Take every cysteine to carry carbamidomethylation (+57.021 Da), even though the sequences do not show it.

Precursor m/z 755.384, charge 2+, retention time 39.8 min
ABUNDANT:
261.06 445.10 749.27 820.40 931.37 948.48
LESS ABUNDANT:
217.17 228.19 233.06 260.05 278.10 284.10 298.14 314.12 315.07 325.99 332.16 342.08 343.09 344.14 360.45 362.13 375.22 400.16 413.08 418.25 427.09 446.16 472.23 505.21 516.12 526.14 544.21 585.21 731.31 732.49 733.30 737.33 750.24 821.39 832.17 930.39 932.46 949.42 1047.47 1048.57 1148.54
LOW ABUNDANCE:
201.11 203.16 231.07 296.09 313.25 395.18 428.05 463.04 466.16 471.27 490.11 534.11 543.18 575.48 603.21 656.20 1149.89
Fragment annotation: 260.05 is y2, 418.25 is y4, 505.21 is y5, 749.27 is y7, 375.22 is y7(2+), 820.40 is y8, 948.48 is y9, 1047.47 is y10, 1148.54 is y11, 261.06 is b2, 362.13 is b3, 463.04 is b4, 400.16 is y4-H2O, 445.10 is b4-H2O, 544.21 is b5-H2O, 233.06 is a2, 534.11 is a5, 344.14 is y3-NH3 or b3-H2O, 446.16 is b4-H2O iso1, 750.24 is y7 iso1, 821.39 is y8 iso1, 949.42 is y9 iso1, 1048.57 is y10 iso1
Top candidate: METTVQAPFSGTIK
Estimated confidence: high
Modifications: none | Backbone bonds with an ion: 9 of 13 | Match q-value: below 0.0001 | Taxon: Bacillus subtilis | Residues the ladder does not order: M1-E2, P8-F9, G11-T12, I13-K14

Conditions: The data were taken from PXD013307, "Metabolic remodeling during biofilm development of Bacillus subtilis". The sample was taken from Bacillus subtilis subsp. subtilis NCIB 3610 = ATCC 6051 = DSM 10. Recorded for this sample: strain: NCIB 3610; material: pellicle biofilm cells; time: 32 h. Peptides were produced with trypsin as the protease. Which fragmentation method? HCD. Expect fragment mass errors of up to 0.5 m/z.